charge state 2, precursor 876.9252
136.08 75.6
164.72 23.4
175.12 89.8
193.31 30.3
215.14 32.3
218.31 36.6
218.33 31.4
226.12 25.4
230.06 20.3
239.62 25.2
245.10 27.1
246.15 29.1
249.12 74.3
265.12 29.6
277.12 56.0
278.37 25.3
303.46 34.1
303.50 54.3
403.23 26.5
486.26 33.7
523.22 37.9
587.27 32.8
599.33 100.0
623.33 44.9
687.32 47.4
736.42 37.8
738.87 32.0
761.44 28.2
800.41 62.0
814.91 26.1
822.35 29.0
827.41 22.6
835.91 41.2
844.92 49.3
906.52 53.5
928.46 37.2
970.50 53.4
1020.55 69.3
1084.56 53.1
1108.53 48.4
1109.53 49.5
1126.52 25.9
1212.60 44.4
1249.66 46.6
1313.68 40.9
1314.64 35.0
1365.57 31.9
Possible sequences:
1. EFYTQNGLLHM[+15.9949]LDR: very high
Mods: oxidation on M11
Chemical formula: C77H117N21O24S
Error: +3.3 ppm
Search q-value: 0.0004
Protein match: RNA polymerase II subunit A C-terminal domain phosphatase SSU72 (Ssu72, Q9VWE4)
Residues: 75-88
Protein's organism: Drosophila melanogaster
Neutral mass: 1751.836 Da
Order not fixed by the main ion series: E1-F2, Y3-T4, G7-L8, H10-M11, L12-D13
Ion assignments:
136.08 75.6 (imm. Y)
164.72 23.4 (?)
175.12 89.8 (y1+)
193.31 30.3 (?)
215.14 32.3 (?)
218.31 36.6 (?)
218.33 31.4 (?)
226.12 25.4 (?)
230.06 20.3 (?)
239.62 25.2 (?)
245.10 27.1 (?)
246.15 29.1 (?)
249.12 74.3 (a2+)
265.12 29.6 (?)
277.12 56.0 (b2+)
278.37 25.3 (?)
303.46 34.1 (?)
303.50 54.3 (?)
403.23 26.5 (y3+)
486.26 33.7 (y4-CH4SO+)
523.22 37.9 (b4-H2O+)
587.27 32.8 (?)
599.33 100.0 (?)
623.33 44.9 (y5-CH4SO+)
687.32 47.4 (y5+)
736.42 37.8 (?)
738.87 32.0 (y12++)
761.44 28.2 (?)
800.41 62.0 (y6+)
814.91 26.1 (?)
822.35 29.0 (b7-H2O+)
827.41 22.6 (?)
835.91 41.2 (?)
844.92 49.3 (precursor-CH4SO++)
906.52 53.5 (y8-CH4SO+)
928.46 37.2 (?)
970.50 53.4 (y8+)
1020.55 69.3 (y9-CH4SO+)
1084.56 53.1 (y9+)
1108.53 48.4 (?)
1109.53 49.5 (?)
1126.52 25.9 (?)
1212.60 44.4 (y10+)
1249.66 46.6 (y11-CH4SO+)
1313.68 40.9 (?)
1314.64 35.0 (?)
1365.57 31.9 (?)

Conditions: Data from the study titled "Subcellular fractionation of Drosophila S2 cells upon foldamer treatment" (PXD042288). The specimen is from Drosophila melanogaster. Digestion enzyme: trypsin. Instrument and fragmentation method: Q Exactive HF, HCD.